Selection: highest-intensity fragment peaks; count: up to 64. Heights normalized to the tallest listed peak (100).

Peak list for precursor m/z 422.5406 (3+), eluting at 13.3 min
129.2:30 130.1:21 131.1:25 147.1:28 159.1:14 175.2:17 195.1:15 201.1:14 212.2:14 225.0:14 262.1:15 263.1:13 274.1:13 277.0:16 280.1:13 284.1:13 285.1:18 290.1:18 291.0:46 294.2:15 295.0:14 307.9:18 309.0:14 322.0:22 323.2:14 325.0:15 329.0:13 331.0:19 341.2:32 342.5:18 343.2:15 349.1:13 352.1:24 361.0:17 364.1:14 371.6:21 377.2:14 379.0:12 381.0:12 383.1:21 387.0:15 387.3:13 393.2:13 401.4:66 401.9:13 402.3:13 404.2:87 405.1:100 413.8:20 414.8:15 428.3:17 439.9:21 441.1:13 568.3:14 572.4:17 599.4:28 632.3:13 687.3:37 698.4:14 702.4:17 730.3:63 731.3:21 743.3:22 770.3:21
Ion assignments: no ion series assigned
Proposed peptide: none found
Precursor neutral mass: 1264.600 Da

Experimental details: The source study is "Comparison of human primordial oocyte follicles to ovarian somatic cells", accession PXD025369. This sample is of Homo sapiens origin. Recorded for this sample: clinical group: ovarian surgery patients. Cleaved with trypsin. The peptide ions were fragmented by HCD; the mass spectrometer was Orbitrap Eclipse. The fragment scans are low resolution (about ±0.5 m/z).